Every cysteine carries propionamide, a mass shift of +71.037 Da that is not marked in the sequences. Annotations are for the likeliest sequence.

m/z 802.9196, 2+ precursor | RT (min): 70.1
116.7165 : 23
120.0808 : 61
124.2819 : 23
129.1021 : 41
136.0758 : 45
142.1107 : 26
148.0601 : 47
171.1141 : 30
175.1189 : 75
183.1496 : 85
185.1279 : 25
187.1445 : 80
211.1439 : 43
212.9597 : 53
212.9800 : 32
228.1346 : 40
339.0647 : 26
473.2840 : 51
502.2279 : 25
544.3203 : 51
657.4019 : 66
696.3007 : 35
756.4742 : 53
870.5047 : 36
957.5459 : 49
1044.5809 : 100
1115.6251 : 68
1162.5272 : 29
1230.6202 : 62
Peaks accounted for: 175.1189 is y1 +R | 473.2840 is y4 +GQL | 544.3203 is y5 +A | 657.4019 is y6 +L | 756.4742 is y7 +V | 870.5047 is y8 +N | 957.5459 is y9 +S | 1044.5809 is y10 +S | 1115.6251 is y11 +A | 171.1141 is b2 +LG | 228.1346 is b3 +G | 185.1279 is int LA | 120.0808 is immonium F
Best candidate: LGGFDASSNVLAGQLR (0.99)
Molecular formula: C69H113N21O23 | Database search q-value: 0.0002 | Peptide ends: one end was not made by the enzyme

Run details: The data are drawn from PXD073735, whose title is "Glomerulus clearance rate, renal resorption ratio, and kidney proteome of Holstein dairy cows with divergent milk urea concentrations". Sampled organism(s): Bos taurus. Protein cleavage by trypsin. Acquisition was done on Q Exactive HF.